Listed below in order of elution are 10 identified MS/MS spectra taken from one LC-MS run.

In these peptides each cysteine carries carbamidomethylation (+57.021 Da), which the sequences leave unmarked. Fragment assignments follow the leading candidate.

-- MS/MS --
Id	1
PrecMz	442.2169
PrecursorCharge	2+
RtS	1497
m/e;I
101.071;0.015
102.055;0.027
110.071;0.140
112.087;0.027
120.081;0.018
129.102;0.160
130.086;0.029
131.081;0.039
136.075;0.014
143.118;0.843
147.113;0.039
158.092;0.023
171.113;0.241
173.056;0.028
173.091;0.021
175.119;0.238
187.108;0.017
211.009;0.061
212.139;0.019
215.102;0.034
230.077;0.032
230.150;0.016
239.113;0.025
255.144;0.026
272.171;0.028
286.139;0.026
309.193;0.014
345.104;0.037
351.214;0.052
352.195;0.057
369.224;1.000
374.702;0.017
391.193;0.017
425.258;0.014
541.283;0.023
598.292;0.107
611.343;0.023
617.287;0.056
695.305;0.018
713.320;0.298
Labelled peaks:
175.12 y1+
272.17 y2+
369.22 y3+
598.29 y6+
713.32 y7+
171.11 b2+
286.14 b3+
158.09 y1-NH3+
255.14 y2-NH3+
351.21 y3-H2O+
352.20 y3-NH3+
695.31 y7-H2O+
143.12 a2+
173.06 internal-DG
187.11 internal-VD-CO
215.10 internal-VD
230.08 internal-DGG
345.10 internal-DGGD
112.09 imm(R-NH3)
Sequence: AVDGGDPPR
Confidence in the match: confident, 99%
Organism: Homo sapiens
Order not shown by the fragments: A1-V2, G4-D6

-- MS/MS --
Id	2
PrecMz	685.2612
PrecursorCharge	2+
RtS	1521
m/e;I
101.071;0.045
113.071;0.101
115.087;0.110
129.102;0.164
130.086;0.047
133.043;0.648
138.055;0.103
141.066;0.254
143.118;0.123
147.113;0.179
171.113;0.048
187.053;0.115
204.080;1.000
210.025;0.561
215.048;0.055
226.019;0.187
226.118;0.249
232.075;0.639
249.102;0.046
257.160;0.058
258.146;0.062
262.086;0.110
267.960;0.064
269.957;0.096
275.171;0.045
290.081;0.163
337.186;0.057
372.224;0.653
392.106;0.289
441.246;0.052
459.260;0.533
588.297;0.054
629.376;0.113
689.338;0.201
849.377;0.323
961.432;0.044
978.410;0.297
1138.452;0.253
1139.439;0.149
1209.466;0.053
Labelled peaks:
147.11 y1+
275.17 y2+
372.22 y3+
459.26 y4+
588.30 y5+
689.34 y6+
849.38 y7+
978.41 y8+
1138.45 y9+
232.08 b2+
392.11 b3+
129.10 y1-H2O+
130.09 y1-NH3+
257.16 y2-H2O+
258.15 y2-NH3+
441.25 y4-H2O+
133.04 a1+
204.08 a2+
226.12 internal-PQ
262.09 internal-CT
290.08 internal-CE
101.07 imm(Q)
Sequence: CACECTESPQK
Confidence in the match: confident, 99%
Organism: Homo sapiens
Order not shown by the fragments: C1-A2

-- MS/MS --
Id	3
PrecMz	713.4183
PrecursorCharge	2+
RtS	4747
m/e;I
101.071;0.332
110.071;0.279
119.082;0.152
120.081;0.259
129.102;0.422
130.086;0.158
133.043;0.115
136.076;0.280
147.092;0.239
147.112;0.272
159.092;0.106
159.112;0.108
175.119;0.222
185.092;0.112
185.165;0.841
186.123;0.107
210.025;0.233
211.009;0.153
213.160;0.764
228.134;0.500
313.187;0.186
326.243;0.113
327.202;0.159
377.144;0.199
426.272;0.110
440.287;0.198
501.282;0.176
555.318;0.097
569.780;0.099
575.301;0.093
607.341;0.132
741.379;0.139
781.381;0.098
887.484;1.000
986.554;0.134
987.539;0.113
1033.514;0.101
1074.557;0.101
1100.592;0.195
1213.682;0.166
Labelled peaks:
147.11 y1+
575.30 y5+
887.48 y8+
986.55 y9+
1100.59 y10+
1213.68 y11+
607.34 y11++
213.16 b2+
326.24 b3+
440.29 b4+
426.27 b8++
129.10 y1-H2O+
130.09 y1-NH3+
185.17 a2+
185.09 internal-PS
228.13 internal-LN
313.19 internal-PSK
327.20 internal-LNV
Sequence: VILNVPSKLEADK
Confidence in the match: confident, 99%
Organism: Homo sapiens
Order not shown by the fragments: V1-I2, P6-K8, L9-D12

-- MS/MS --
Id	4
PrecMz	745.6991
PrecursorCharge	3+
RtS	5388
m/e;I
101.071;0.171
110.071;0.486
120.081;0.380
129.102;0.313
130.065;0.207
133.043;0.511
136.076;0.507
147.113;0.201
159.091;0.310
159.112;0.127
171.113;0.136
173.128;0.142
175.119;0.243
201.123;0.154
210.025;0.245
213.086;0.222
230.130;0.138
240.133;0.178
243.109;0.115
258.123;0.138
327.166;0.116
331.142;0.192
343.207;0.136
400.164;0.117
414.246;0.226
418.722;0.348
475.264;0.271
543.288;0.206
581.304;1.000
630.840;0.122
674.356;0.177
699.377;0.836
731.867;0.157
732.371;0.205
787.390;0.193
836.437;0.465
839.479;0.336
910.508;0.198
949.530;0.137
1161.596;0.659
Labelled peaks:
175.12 y1+
343.21 y3+
414.25 y4+
543.29 y5+
699.38 y7+
836.44 y8+
418.72 y8++
949.53 y9+
475.26 y9++
1161.60 y11+
581.30 y11++
630.84 y12++
674.36 y13++
731.87 y14++
171.11 b2+
331.14 b3+
787.39 y15-NH3++
400.16 b4-H2O+
173.13 internal-SL-CO
201.12 internal-SL
213.09 internal-PD
240.13 internal-APA
243.11 internal-NQ
101.07 imm(Q)
110.07 imm(H)
133.04 imm(C(cam))
732.37 y14++ isotope
Sequence: LGCSLNQN[Deamidated]SVPDIHGVEAPAR
Confidence in the match: fairly confident, 85%
Competing matches: LGCSLN[Deamidated]QNSVPDIHGVEAPAR, doubtful, 5%
The fragments leave the site open.
Organism: Homo sapiens
Order not shown by the fragments: L1-G2, S4-Q7, P11-D12, G15-V16, P19-A20

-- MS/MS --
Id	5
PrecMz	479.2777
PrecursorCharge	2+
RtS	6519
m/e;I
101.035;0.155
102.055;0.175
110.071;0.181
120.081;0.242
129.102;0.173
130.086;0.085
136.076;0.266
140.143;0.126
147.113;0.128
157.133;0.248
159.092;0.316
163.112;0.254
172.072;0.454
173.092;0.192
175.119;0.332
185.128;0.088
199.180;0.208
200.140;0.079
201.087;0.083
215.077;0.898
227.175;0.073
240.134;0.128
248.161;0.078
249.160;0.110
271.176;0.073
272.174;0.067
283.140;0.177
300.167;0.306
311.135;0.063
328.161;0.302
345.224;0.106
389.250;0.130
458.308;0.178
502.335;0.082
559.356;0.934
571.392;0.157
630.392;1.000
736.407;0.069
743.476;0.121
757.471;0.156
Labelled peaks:
175.12 y1+
389.25 y3+
502.34 y4+
559.36 y5+
630.39 y6+
743.48 y7+
101.04 b1+
215.08 b2+
328.16 b3+
271.18 y2-NH3+
311.14 b3-NH3+
300.17 a3+
157.13 internal-LA-CO
185.13 internal-LA
Sequence: [Carbamyl]-GNLAGLTLR
Confidence in the match: confident, 99%
Organism: Homo sapiens
Order not shown by the fragments: T7-L8

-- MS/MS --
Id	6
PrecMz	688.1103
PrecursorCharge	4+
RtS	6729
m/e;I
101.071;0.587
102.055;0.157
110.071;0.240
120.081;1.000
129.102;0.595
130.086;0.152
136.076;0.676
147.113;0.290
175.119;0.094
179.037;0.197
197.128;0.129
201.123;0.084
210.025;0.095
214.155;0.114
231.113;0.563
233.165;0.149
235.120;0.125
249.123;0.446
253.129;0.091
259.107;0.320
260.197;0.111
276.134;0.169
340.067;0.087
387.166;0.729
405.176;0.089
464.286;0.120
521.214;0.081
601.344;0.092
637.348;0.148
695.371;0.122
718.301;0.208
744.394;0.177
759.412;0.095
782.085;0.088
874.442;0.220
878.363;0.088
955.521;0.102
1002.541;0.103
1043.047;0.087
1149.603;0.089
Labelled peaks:
147.11 y1+
260.20 y2+
464.29 y4+
601.34 y5+
759.41 y7+
874.44 y8+
1002.54 y9+
1149.60 y10+
955.52 y17++
637.35 y17+++
695.37 y19+++
744.39 y20+++
782.09 y21+++
405.18 b3+
129.10 y1-H2O+
130.09 y1-NH3+
259.11 b2-H2O+
387.17 b3-H2O+
102.06 a1+
249.12 a2+
235.12 internal-PH
276.13 internal-FQ
101.07 imm(Q)
110.07 imm(H)
120.08 imm(F)
Sequence: EFQLFSSPHGKDLLFKDSAHGFLK via the M+1 peak
Confidence in the match: fairly confident, 90%
Organism: Homo sapiens
Order not shown by the fragments: E1-Q3, P8-L14, S18-A19, G21-F22

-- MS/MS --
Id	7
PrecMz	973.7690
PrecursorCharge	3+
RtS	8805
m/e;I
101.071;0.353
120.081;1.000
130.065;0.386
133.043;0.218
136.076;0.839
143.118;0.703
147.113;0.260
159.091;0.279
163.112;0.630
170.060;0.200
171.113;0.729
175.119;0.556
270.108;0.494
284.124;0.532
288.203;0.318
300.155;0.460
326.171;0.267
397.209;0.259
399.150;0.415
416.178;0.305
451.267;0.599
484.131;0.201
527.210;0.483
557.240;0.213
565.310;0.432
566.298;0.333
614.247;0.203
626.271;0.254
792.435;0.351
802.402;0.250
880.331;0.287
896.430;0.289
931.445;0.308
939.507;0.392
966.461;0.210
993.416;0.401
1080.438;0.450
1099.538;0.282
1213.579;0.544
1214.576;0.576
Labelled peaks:
175.12 y1+
288.20 y2+
451.27 y3+
565.31 y4+
792.44 y6+
939.51 y7+
1099.54 y8+
1213.58 y9+
284.12 b3+
397.21 b4+
557.24 b5+
880.33 b7+
993.42 b8+
1080.44 b9+
270.11 internal-PGD
399.15 internal-PGDE
484.13 internal-CCY
527.21 internal-PGDEQ
101.07 imm(Q)
120.08 imm(F)
133.04 imm(C(cam))
136.08 imm(Y)
1214.58 y9+ isotope
Sequence: DPALCCYLSPGDEQVNCFNINYLR via the M+1 peak
Confidence in the match: fairly confident, 90%
Organism: Homo sapiens
Order not shown by the fragments: D1-A3, C6-Y7, P10-V15, N19-I20

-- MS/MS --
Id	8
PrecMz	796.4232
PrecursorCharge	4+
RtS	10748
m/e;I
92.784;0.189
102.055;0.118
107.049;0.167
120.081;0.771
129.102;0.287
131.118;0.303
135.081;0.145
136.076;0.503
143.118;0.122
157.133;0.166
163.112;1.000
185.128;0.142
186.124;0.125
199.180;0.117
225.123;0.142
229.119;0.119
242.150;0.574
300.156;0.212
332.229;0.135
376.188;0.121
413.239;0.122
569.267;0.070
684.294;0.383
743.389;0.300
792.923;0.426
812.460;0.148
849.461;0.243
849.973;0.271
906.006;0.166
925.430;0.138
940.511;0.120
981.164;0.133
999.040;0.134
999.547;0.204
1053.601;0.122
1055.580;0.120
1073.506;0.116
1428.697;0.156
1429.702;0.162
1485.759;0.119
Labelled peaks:
332.23 y3+
812.46 y7+
940.51 y8+
1053.60 y9+
1485.76 y13+
743.39 y13++
792.92 y14++
849.46 y15++
906.01 y16++
999.04 y18++
1055.58 y19++
242.15 b2+
925.43 b9+
129.10 y1-H2O+
225.12 b2-NH3+
157.13 internal-AL-CO
185.13 internal-AL
186.12 internal-GK
229.12 internal-LD
300.16 internal-LDA
376.19 internal-DFL
413.24 internal-LDAL
569.27 internal-PGSQQA
102.06 imm(E)
120.08 imm(F)
999.55 y18++ isotope
Sequence: IQPGSQQADFLDALIVSMDVIQHETIGKK via the M+1 peak
Confidence in the match: fairly confident, 90%
Organism: Homo sapiens
Order not shown by the fragments: I1-Q2, P3-D9, D12-A13, S17-V20, H23-I26, G27-K29

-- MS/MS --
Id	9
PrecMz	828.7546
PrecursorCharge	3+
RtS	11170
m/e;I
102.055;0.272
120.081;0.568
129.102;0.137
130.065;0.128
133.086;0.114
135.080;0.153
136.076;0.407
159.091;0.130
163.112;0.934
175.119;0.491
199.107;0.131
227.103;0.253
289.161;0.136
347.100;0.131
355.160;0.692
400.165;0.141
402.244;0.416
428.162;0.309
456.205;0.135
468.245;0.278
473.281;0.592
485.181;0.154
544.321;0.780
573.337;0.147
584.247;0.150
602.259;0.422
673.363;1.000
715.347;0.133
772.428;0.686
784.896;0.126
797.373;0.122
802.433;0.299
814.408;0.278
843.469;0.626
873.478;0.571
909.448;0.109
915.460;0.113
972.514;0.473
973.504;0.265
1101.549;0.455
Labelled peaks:
175.12 y1+
289.16 y2+
402.24 y3+
473.28 y4+
544.32 y5+
673.36 y6+
772.43 y7+
843.47 y8+
972.51 y9+
1101.55 y10+
784.90 y14++
347.10 b3+
602.26 b6+
715.35 b7+
814.41 b8+
915.46 b9+
428.16 b4-H2O+
485.18 b5-H2O+
584.25 b6-H2O+
102.06 a1+
199.11 internal-TP
227.10 internal-PE
355.16 internal-PEQ
456.21 internal-TPEQ
468.25 internal-PEQI
Sequence: ECGVGVIVTPEQIEEAVEAAINR via the M+1 peak
Confidence in the match: fairly confident, 90%
Organism: Homo sapiens
Order not shown by the fragments: E1-G3, V4-V6, P10-I13

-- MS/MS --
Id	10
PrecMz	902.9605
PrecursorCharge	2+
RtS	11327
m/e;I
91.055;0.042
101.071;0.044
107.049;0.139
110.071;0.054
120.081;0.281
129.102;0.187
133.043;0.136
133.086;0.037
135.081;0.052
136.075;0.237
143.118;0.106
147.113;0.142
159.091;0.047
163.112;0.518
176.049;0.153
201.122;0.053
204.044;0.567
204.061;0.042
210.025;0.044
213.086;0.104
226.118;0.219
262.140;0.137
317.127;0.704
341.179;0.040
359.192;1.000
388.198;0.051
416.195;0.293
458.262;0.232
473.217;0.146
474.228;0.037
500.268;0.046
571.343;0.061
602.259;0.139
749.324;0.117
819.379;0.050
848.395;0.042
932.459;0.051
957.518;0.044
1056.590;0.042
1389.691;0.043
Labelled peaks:
147.11 y1+
262.14 y2+
359.19 y3+
458.26 y4+
571.34 y5+
957.52 y9+
1056.59 y10+
204.04 b1+
317.13 b2+
416.20 b3+
473.22 b4+
602.26 b5+
749.32 b6+
848.40 b7+
129.10 y1-H2O+
341.18 y3-H2O+
176.05 a1+
388.20 a3+
213.09 internal-PD
120.08 imm(F)
133.04 imm(C(cam))
Sequence: [Carbamyl]-CLVGEFVSDALLVPDK
Confidence in the match: confident, 99%
Organism: Homo sapiens
Order not shown by the fragments: S8-L11

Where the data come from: Sample organism: Homo sapiens. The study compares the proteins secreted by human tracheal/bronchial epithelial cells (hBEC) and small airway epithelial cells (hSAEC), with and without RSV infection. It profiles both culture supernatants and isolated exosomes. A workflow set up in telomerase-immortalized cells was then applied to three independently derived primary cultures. Proteins were digested with trypsin. Frag. method: HCD.